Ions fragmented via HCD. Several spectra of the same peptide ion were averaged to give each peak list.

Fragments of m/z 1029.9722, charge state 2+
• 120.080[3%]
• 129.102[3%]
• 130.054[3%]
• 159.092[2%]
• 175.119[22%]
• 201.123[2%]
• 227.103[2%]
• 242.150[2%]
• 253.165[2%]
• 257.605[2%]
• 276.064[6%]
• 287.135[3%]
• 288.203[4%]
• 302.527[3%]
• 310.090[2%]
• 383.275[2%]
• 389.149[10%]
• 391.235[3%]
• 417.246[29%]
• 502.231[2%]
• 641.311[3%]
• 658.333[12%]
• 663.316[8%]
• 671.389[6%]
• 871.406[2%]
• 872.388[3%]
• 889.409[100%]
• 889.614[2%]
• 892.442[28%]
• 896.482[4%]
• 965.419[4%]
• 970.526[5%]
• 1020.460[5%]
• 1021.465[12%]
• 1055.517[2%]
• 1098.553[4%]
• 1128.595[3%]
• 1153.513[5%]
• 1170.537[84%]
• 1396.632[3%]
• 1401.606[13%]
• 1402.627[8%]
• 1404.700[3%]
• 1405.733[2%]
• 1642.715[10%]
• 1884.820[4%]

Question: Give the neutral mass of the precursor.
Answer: A neutral mass of 2057.930 Da follows from (m/z − 1.00728) × 2.

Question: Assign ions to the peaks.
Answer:
- 175.119: y1
- 417.246: y3
- 663.316: y5
- 889.409: y7
- 1401.606: y11
- 892.442: y14^2
- 276.064: b2
- 389.149: b3
- 502.231: b4
- 658.333: b5
- 1055.517: b8
- 1170.537: b9
- 1396.632: b11
- 1642.715: b13
- 1884.820: b15
- 287.135: y2-NH3
- 871.406: y7-H2O
- 872.388: y7-NH3
- 641.311: b5-NH3
- 1153.513: b9-NH3
- 1021.465: parent-NH3^2
- 227.103: internal PE
- 383.275: internal LLR
- 159.092: W immonium
- 1402.627: y11 M+1

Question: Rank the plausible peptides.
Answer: C[Carbamidomethyl]DLLRPWNDPEMDIER (99%)